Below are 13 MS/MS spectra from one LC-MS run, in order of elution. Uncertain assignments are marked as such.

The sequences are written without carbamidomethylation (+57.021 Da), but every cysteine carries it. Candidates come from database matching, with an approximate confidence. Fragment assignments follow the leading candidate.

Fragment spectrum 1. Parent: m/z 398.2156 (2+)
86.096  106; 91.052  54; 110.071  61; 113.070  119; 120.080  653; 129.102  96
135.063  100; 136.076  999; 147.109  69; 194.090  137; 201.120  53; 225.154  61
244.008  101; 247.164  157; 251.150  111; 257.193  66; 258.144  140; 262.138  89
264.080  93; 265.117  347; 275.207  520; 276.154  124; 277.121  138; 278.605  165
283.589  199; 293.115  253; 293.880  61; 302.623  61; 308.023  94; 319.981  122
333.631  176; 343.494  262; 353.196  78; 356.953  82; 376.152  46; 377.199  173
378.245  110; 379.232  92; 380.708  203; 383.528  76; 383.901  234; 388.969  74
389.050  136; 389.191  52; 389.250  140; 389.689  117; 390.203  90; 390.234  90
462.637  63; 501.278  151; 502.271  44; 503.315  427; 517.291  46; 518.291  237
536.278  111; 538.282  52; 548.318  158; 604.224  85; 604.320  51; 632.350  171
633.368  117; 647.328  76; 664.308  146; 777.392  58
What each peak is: -
Suggested sequence: unknown

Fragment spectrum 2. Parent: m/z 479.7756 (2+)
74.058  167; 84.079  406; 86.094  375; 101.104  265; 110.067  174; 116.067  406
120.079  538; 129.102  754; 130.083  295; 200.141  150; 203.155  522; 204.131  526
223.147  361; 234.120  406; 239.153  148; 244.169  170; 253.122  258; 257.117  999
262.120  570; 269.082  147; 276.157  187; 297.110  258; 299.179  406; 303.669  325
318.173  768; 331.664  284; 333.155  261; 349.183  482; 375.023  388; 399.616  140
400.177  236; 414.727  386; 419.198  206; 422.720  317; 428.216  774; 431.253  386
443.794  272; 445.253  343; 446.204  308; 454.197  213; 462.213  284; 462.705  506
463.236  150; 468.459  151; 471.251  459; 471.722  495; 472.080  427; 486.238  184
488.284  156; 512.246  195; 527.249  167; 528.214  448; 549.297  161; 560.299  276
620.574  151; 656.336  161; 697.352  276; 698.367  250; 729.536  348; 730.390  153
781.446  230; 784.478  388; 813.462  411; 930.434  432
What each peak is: -
Suggested sequence: not identified

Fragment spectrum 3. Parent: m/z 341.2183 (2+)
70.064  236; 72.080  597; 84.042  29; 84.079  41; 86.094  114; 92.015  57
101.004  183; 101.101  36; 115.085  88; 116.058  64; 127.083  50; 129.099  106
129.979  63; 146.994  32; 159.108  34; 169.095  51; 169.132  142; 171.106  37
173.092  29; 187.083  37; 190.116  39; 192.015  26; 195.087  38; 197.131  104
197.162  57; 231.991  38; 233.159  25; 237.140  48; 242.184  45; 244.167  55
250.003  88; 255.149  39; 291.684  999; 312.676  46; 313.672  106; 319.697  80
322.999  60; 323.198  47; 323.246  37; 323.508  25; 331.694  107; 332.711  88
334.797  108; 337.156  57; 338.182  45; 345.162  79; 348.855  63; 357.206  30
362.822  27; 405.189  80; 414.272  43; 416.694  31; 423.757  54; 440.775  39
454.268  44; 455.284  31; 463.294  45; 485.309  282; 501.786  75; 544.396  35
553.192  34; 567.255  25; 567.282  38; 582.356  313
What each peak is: -
Suggested sequence: no peptide assigned

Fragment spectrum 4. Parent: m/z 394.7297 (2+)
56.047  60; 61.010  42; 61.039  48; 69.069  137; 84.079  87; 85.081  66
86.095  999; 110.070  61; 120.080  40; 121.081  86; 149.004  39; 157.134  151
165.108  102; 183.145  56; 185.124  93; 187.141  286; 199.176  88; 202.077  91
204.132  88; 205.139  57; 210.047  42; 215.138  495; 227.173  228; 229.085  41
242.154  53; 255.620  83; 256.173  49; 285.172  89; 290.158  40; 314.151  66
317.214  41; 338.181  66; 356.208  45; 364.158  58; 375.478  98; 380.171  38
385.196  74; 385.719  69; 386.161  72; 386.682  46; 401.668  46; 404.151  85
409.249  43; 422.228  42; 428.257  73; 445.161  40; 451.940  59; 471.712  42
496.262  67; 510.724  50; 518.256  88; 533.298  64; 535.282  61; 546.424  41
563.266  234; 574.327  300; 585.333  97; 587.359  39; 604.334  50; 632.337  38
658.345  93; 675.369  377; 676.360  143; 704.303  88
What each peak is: -
Suggested sequence: unidentified

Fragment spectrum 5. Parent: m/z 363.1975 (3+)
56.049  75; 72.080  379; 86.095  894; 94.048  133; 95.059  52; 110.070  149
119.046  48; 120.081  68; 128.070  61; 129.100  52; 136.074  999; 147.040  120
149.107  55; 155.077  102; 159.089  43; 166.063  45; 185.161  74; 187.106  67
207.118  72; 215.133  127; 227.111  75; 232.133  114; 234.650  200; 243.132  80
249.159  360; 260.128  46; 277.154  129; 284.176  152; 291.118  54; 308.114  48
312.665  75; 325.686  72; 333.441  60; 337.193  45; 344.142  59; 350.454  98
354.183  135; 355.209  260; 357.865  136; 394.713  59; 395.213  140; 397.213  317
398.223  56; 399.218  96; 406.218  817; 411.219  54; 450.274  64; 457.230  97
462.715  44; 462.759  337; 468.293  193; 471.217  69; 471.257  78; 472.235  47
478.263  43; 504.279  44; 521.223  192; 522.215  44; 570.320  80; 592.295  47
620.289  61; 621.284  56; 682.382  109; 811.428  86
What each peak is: -
Suggested sequence: unassigned

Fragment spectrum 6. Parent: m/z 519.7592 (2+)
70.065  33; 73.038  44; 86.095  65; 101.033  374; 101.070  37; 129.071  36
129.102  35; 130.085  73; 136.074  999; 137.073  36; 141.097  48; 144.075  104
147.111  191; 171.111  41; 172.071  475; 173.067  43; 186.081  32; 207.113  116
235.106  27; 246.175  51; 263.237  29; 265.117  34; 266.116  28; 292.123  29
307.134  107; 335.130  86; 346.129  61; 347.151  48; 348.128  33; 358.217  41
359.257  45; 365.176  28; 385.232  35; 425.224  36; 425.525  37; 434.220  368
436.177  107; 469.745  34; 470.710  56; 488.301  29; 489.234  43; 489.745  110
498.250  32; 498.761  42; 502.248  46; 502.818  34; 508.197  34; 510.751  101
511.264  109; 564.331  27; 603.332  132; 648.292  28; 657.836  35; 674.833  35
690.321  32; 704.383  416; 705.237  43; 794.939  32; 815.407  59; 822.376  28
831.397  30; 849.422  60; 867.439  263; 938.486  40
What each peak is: -
Suggested sequence: none found

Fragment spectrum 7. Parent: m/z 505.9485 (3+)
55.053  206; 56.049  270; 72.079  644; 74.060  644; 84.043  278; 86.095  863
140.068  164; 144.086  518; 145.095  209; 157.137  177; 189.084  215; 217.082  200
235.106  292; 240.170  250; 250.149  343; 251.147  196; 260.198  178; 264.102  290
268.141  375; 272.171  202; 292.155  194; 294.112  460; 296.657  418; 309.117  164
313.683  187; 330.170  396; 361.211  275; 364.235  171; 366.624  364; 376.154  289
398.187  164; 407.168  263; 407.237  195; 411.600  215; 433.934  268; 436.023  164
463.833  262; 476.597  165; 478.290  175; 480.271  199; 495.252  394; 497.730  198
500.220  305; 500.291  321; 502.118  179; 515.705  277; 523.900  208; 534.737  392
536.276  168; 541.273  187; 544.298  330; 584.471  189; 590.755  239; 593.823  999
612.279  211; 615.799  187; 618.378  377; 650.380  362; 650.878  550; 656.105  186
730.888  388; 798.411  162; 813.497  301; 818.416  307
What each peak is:
- y2 +PR, 272.171
- y8²⁺, 480.271
- y9²⁺ +Q, 544.298
- y10²⁺ +V, 593.823
- y11²⁺ +L, 650.380
- b2 +TD, 217.082
- b3 +L, 330.170
- y11-CH4SO²⁺, 618.378
- a1, 74.060
- a2, 189.084
- imm(V), 72.079
- imm(L/I), 86.095
- y11²⁺+i, 650.878
Suggested sequence: TDLVQM[Oxidation]LADLKPR (prob. 85%)
Calculated monoisotopic mass: 1514.8127 Da

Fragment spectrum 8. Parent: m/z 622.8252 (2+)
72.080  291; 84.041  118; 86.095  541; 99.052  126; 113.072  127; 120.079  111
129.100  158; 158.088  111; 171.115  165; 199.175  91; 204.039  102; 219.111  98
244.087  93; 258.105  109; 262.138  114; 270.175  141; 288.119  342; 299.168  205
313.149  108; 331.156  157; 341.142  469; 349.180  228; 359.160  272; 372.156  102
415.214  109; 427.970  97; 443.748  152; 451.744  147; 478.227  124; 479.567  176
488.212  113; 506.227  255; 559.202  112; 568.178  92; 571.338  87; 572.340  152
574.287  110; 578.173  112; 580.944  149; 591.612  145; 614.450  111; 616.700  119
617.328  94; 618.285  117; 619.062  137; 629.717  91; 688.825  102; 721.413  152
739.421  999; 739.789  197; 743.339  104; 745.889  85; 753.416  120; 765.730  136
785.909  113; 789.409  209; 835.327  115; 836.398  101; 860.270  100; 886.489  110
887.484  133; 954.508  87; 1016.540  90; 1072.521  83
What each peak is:
- y4, 571.338
- y6 +PA, 739.421
- y7 +F, 886.489
- y7²⁺, 443.748
- b3 +ESA, 288.119
- b4 +A, 359.160
- b5 +F, 506.227
- b4-H2O, 341.142
- b5-H2O, 488.212
- a5, 478.227
- imm(L/I), 86.095
- imm(F), 120.079
Suggested sequence: ESAAFPAPWLR (prob. 40%)

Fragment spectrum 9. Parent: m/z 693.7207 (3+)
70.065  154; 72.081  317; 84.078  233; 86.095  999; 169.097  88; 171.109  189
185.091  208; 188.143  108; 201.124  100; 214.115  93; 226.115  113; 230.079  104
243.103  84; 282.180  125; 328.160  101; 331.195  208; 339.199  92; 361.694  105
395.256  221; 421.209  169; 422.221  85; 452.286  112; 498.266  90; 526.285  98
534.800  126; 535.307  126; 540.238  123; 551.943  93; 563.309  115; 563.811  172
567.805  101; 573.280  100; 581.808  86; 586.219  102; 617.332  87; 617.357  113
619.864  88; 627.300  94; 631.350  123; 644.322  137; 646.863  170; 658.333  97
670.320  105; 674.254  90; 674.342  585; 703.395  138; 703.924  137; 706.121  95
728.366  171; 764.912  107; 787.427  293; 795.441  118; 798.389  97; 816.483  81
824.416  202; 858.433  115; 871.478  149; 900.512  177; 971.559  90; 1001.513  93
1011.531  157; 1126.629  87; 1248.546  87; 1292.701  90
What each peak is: -
Suggested sequence: no peptide assigned

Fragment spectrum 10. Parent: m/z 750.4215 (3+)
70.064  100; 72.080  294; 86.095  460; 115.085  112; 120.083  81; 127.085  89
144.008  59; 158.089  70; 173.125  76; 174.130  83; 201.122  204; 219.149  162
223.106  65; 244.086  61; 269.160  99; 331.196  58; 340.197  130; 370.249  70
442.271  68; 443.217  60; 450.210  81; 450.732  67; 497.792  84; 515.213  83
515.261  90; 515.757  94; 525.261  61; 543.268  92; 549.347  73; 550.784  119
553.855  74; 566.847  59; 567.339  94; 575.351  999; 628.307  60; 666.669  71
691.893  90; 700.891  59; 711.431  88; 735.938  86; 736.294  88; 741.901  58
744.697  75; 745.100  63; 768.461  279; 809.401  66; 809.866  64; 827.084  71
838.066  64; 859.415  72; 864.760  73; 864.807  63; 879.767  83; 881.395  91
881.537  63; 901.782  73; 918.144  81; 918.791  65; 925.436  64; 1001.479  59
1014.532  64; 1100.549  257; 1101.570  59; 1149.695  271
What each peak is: -
Suggested sequence: unassigned

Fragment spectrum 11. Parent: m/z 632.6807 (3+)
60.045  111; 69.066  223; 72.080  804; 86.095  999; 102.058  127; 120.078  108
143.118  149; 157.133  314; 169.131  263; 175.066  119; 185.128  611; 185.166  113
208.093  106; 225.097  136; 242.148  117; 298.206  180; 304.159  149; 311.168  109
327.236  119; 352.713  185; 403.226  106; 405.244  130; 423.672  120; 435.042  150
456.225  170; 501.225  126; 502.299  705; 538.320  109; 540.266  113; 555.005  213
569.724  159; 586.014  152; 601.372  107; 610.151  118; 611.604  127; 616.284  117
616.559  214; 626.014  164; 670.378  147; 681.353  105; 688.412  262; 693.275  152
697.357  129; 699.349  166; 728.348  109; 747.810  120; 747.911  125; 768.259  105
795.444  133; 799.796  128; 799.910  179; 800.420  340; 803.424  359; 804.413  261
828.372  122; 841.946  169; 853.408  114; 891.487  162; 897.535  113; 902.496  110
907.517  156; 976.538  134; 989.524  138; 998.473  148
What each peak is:
- y2 +ER, 304.159
- y3 +V, 403.226
- y4 +V, 502.299
- y5 +V, 601.372
- y6 +S, 688.412
- y7 +D, 803.424
- y8 +V, 902.496
- y9 +S, 989.524
- y15²⁺, 799.910
- b2 +AI, 185.128
- b9, 907.517
- y6-H2O, 670.378
- b10-H2O, 976.538
- a2, 157.133
- internal-PVN, 311.168
- imm(S), 60.045
- imm(V), 72.080
- imm(L/I), 86.095
Suggested sequence: AILPVNGEISVDSVVVER (prob. 90%)
Calculated monoisotopic mass: 1895.0364 Da

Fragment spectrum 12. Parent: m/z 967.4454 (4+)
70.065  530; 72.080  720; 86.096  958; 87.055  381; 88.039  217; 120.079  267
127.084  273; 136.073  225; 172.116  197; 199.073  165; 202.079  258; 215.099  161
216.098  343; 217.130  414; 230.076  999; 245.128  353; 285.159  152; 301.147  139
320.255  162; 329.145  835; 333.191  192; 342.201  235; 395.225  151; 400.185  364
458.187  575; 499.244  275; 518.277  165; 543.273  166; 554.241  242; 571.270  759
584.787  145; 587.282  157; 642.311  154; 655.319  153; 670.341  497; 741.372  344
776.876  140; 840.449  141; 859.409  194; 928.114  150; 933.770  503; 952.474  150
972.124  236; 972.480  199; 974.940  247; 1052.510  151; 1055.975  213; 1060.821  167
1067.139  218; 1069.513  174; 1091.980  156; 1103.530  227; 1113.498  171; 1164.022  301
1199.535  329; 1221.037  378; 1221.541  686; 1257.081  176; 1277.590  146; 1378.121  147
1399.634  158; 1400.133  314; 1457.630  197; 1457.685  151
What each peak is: -
Suggested sequence: no confident match

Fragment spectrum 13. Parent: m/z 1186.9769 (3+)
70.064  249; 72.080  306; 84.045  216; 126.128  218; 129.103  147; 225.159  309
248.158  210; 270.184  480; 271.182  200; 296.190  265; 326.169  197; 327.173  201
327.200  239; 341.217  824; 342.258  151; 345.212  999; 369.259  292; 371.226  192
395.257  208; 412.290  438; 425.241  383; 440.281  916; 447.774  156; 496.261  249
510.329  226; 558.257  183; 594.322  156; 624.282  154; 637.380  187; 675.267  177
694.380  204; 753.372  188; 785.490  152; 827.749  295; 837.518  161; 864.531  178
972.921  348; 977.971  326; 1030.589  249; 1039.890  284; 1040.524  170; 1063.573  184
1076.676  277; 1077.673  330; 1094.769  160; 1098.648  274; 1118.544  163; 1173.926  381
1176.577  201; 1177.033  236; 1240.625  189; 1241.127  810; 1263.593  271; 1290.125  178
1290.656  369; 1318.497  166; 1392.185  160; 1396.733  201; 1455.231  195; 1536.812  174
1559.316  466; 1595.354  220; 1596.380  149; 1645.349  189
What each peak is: -
Suggested sequence: no reliable match

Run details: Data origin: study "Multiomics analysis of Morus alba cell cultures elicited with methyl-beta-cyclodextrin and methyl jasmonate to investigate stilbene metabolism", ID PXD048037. Source species: Morus alba. Morus alba cell suspension cultures were elicited with methyl-beta-cyclodextrin plus methyl jasmonate to study stilbene biosynthesis. Elicited and control cultures were sampled over a time course, and label-free proteomics was run at 24, 48 and 72 hours alongside RNA-seq used to reannotate the genome. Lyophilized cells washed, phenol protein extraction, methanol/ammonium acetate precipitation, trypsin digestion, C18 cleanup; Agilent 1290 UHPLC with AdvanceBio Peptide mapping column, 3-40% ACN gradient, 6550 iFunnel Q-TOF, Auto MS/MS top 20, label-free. Experimental condition: material: suspension culture cells; extract: total protein, phenol extraction, tryptic digest. Protease for the digest: trypsin. Spectra were acquired by CID fragmentation; the instrument was 6550 iFunnel Q-TOF LC/MS.